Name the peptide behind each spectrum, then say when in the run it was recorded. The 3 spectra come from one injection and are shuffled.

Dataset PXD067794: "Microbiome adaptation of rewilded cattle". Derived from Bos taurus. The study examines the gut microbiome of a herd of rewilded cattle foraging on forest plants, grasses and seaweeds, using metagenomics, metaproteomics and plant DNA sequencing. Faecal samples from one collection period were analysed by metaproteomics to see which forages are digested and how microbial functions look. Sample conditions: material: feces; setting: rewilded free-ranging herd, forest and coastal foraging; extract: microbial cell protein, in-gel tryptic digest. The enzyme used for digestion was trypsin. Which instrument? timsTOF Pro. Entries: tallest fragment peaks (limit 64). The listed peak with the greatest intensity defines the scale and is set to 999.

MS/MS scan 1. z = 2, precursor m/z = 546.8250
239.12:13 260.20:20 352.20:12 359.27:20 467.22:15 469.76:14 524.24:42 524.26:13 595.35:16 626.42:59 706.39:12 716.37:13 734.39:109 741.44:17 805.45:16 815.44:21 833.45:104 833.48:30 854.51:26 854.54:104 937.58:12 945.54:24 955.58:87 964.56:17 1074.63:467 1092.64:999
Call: HTLDGPLVLK [99%]
Peak identities:
- b2, 239.12
- y2, 260.20
- b3, 352.20
- y3, 359.27
- b4, 467.22
- b5, 524.24
- y6, 626.42
- a7, 706.39
- b7-H2O, 716.37
- b7, 734.39
- y7, 741.44
- a8, 805.45
- b8-H2O, 815.44
- b8, 833.45
- y8, 854.54
- y9-H2O, 937.58
- y9, 955.58
- parent, 1092.64
Eluted at 31.6 min

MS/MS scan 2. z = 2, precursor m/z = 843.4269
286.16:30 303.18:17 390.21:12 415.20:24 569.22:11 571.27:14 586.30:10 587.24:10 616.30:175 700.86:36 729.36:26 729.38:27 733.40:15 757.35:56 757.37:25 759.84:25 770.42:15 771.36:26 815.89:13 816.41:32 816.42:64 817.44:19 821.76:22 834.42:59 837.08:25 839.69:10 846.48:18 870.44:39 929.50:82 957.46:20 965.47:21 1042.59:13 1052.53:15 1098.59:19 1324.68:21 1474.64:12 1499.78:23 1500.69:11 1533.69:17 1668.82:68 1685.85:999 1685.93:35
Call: WVEGDGILSLPEGTGR [99%]
Peak identities:
- b2, 286.16
- y4, 390.21
- b3, 415.20
- b5, 587.24
- y6, 616.30
- y14²⁺, 700.86
- a7, 729.36
- y7, 729.38
- b7, 757.35
- y8, 816.42
- parent-H2O²⁺, 834.42
- b8, 870.44
- y9, 929.50
- b9, 957.46
- y10, 1042.59
- b10-H2O, 1052.53
- y15, 1499.78
- parent, 1685.85
Eluted at 58.7 min

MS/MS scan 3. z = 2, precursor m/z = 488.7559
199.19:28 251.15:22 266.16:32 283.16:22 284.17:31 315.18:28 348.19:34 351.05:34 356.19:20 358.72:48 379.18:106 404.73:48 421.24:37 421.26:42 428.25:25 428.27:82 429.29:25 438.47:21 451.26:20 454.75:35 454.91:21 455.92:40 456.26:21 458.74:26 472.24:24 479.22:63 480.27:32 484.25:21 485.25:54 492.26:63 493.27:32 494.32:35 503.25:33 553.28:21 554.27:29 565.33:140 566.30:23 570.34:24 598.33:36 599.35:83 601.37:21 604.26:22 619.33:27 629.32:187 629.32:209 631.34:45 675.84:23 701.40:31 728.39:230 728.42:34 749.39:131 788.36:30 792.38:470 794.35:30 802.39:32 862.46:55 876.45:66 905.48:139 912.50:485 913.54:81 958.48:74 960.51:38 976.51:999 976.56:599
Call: ALYHLGM[Oxidation]R [99%]
Peak identities:
- y3-CH4SO, 315.18
- b3, 348.19
- y3, 379.18
- y4-CH4SO, 428.27
- b4, 485.25
- y4, 492.26
- a5, 570.34
- b5, 598.33
- y5, 629.32
- y6-CH4SO, 728.39
- y6, 792.38
- b7, 802.39
- y7, 905.48
- parent, 976.51
Eluted at 15.5 min